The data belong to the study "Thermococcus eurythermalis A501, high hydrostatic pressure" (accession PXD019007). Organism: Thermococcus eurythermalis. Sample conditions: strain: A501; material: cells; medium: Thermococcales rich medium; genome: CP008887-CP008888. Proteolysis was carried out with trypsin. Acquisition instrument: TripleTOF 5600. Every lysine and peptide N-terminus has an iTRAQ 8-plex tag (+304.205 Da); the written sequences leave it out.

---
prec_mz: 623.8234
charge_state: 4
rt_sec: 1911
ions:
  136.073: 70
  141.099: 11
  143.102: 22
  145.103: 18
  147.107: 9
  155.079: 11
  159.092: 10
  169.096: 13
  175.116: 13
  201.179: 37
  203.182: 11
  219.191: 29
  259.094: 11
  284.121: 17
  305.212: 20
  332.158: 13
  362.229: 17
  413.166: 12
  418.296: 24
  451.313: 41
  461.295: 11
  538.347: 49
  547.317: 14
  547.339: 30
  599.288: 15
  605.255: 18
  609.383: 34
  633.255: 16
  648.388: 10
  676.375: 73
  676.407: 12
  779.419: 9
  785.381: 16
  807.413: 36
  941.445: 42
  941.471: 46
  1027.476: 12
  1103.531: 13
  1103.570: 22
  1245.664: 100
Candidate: LEEMPGEEGYPAYLASK (90%)
Elemental formula: C98[13C]14H174N24[15N]2O35S
Theoretical neutral mass: 2491.2766 Da
Explained intensity: 44%
Organism: Thermococcus eurythermalis
Residues whose order the peaks leave open: P5-L14
Assignments: {"y1+": 451.313, "y2+": 538.347, "y3+": 609.383, "b1+": 418.296, "b2+": 547.339, "b3+": 676.375, "b4+": 807.413, "a3+": 648.388, "a4+": 779.419, "internal PGE": 284.121, "internal YPA": 332.158, "internal PGEE": 413.166, "imm. Y": 136.073, "cleaved tag": 305.212}